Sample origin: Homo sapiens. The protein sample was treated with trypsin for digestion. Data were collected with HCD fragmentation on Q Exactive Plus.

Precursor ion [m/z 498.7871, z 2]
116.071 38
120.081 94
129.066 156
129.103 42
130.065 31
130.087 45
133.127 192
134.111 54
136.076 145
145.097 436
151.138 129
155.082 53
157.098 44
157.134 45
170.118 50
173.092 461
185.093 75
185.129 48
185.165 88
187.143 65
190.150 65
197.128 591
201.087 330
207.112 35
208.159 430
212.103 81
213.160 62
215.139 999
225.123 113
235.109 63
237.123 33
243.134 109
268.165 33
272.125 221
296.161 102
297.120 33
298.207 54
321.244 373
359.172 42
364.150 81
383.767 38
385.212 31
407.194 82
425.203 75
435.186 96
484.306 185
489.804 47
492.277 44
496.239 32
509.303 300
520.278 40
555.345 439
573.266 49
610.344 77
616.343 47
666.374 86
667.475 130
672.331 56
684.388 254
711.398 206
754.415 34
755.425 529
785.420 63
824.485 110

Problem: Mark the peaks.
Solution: 120.081 imm. F, 133.127 y1-18, 134.111 y1-17, 145.097 a2, 151.138 y1, 155.082 b2-18, 173.092 b2, 268.165 b3-18, 298.207 y2, 359.172 int(PNF), 492.277 y4-17, 509.303 y4, 610.344 y5, 711.398 y6, 824.485 y7

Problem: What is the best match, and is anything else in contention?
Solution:
#1 TAITTPNFK[+4.0251], 99%

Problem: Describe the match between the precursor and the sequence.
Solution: Using the theoretical m/z of 498.7868, one obtains an error of +0.7 ppm.